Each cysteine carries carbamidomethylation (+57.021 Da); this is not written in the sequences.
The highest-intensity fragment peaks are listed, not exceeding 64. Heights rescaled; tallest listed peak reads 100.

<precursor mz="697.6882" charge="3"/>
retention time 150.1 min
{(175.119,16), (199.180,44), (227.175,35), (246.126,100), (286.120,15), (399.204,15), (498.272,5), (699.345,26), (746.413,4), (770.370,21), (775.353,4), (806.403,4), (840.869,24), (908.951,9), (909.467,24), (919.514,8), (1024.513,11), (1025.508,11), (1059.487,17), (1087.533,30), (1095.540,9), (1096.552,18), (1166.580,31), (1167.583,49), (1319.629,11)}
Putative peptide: IQAHLNELLGTMACHGAVR (prob. 45%) or IQAHINELLGTMACHGAVR (prob. 45%)
Neutral mass: 2090.043 Da
Fragment ions (top candidate): 175.119 (y1), 699.345 (y6), 770.370 (y7), 1059.487 (y10), 806.403 (b7), 919.514 (b8)

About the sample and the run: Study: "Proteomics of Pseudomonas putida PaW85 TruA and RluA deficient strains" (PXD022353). Sample from Pseudomonas putida KT2440. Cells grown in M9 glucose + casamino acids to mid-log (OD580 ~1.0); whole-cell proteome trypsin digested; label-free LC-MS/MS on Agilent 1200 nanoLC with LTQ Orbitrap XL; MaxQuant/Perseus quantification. Conditions of this sample: strain: PaW85 (KT2440 isogenic); material: whole cells; genotype: rluA deletion; medium: M9 glucose + casamino acids; time: mid-log phase. Proteins were cut into peptides with trypsin. Note that the instrument was LTQ Orbitrap XL.